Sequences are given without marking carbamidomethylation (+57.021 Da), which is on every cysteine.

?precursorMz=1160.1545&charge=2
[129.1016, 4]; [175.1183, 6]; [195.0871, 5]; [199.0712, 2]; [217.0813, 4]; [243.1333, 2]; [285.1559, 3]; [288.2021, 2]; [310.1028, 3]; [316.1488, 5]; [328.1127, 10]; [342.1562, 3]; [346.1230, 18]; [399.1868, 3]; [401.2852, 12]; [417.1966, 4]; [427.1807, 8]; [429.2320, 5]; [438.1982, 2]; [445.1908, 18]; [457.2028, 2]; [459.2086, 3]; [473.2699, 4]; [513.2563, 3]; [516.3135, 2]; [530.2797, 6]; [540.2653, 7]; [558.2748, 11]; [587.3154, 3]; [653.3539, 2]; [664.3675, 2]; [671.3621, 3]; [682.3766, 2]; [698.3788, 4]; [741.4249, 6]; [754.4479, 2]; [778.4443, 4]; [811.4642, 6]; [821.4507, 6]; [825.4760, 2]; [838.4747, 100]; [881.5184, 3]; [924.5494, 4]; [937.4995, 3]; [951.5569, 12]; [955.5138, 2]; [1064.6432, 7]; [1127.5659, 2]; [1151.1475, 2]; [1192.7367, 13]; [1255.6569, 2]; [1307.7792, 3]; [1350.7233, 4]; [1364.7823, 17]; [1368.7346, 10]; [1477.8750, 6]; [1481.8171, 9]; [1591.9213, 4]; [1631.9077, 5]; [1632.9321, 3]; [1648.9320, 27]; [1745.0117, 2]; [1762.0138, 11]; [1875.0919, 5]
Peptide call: ESEVLIGNLGDKLIPPQDILR 99%
Modifications: none
Chemical formula: C103H175N27O33
Monoisotopic mass: 2318.2846 Da
Precursor mass error: +4.3 ppm
Backbone bonds with an ion: 18 of 20
Species: Homo sapiens
Precursor neutral mass: 2318.294 Da
Order taken from the database: E1-S2, P16-Q17
Ions assigned: 175.1183 [y1], 288.2021 [y2], 401.2852 [y3], 516.3135 [y4], 741.4249 [y6], 838.4747 [y7], 951.5569 [y8], 1064.6432 [y9], 1192.7367 [y10], 1307.7792 [y11], 1364.7823 [y12], 1477.8750 [y13], 1591.9213 [y14], 1648.9320 [y15], 1762.0138 [y16], 881.5184 [y16^2+], 1875.0919 [y17], 217.0813 [b2], 346.1230 [b3], 445.1908 [b4], 558.2748 [b5], 671.3621 [b6], 955.5138 [b9], 1127.5659 [b11], 1255.6569 [b12], 1368.7346 [b13], 1481.8171 [b14], 821.4507 [y7-NH3], 1631.9077 [y15-NH3], 199.0712 [b2-H2O], 328.1127 [b3-H2O], 427.1807 [b4-H2O], 540.2653 [b5-H2O], 653.3539 [b6-H2O], 937.4995 [b9-H2O], 1350.7233 [b13-H2O], 417.1966 [a4], 530.2797 [a5], 1151.1475 [parent-H2O^2+], 285.1559 [internal IGN], 316.1488 [internal SEV], 429.2320 [internal SEVL], 438.1982 [internal PPQD], 664.3675 [internal PPQDIL]

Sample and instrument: The biological material was derived from Homo sapiens. The sample: clinical group: histologically normal; time: fetal; material: heart; extract: basic reversed-phase peptide fractionation; method: basic reversed-phase fractionation, LTQ Orbitrap Elite; fraction: 27. Digestion was done with trypsin. Note that fragmentation was by HCD.